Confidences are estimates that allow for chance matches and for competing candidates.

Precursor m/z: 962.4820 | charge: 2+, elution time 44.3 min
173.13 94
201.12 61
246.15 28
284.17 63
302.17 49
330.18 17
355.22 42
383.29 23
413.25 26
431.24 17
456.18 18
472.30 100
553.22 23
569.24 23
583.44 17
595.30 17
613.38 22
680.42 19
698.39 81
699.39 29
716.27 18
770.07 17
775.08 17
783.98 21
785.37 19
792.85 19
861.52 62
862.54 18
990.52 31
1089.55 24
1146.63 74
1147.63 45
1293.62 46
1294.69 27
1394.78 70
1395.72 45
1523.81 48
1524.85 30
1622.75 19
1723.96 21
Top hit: TVTVETFGVEYPEPEKV
Confidence: very strong
PTMs: none
Molecular formula: C88H134N18O30
Precursor error: -1.0 ppm
Explained intensity: 78%
Backbone bonds with an ion: 12 of 16
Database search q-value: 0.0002
Protein match: Peptidyl-prolyl cis-trans isomerase (Ccel_1402, B8I1F8)
Location: 157-173
Taxon: Ruminiclostridium cellulolyticum
Order not fixed by the main ion series: T1-V2, P12-E13, P14-E15, K16-V17
Explained peaks: {"a2": 173.13, "b2": 201.12, "y2": 246.15, "b3-H2O": 284.17, "b3": 302.17, "b4-H2O": 383.29, "y4": 472.30, "b6-H2O": 613.38, "y6-H2O": 680.42, "y6": 698.39, "y6+i": 699.39, "y7": 861.52, "y7+i": 862.54, "y8": 990.52, "y9": 1089.55, "y10": 1146.63, "y10+i": 1147.63, "y11": 1293.62, "y11+i": 1294.69, "y12": 1394.78, "y12+i": 1395.72, "y13": 1523.81, "y13+i": 1524.85, "y14": 1622.75, "y15": 1723.96}

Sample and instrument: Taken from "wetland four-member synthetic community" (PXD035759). Sample details: organism: Ruminiclostridium cellulolyticum + Desulfovibrio vulgaris + Methanospirillum hungatei + Methanosaeta concilii; strain: H10 + Hildenborough + JF-1 + GP6; material: cells (quad-culture cell pellet); medium: modified VM medium with 10 g/L cellulose. Proteins were proteolysed with trypsin. Mass spectrometer LTQ Orbitrap Elite, fragmentation HCD. The fragment scans are low resolution (about ±0.5 m/z).